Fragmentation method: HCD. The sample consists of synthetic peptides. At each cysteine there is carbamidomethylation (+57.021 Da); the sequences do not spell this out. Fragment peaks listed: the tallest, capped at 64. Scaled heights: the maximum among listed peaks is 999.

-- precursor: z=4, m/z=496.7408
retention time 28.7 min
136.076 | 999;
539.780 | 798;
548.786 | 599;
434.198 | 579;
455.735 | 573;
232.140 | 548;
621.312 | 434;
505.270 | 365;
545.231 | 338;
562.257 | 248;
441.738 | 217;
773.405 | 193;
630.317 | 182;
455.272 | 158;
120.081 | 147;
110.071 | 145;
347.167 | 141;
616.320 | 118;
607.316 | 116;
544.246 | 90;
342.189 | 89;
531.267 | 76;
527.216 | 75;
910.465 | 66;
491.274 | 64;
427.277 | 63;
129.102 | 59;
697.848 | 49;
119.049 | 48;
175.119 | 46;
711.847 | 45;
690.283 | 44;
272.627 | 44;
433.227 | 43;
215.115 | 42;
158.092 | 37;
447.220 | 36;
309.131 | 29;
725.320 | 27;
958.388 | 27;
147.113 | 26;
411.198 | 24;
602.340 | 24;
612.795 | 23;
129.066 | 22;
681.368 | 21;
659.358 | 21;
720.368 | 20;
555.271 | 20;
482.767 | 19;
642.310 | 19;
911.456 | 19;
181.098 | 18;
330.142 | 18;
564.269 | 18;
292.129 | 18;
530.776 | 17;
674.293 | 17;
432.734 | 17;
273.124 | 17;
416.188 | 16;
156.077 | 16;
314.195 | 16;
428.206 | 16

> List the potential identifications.
RAGGLFGNHVSYYQSDGR
Conf.: 99%

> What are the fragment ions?
y1 175.119, y2 232.140, y3 347.167, y4 434.198, y5 562.257, y6 725.320, b4 342.189, b5 455.272, b6 602.340, b7 659.358, b8 773.405, b9 910.465, b9^2 455.735, b10^2 505.270, b11^2 548.786, b12^2 630.317, b13^2 711.847, y1-17 158.092, y2-17 215.115, y3-17 330.142, y4-18 416.188, y5-18 544.246, y5-17 545.231, y5-18^2 272.627, y8-17 958.388, b9-17^2 447.220, b11-18^2 539.780, b12-18^2 621.312, a4 314.195, a5 427.277, internal AG 129.066, internal YQ 292.129, internal GNH 309.131, H immonium 110.071, F immonium 120.081, Y immonium 136.076

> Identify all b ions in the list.
b4, b5, b6, b7, b8, b9, b10, b11, b12 and b13.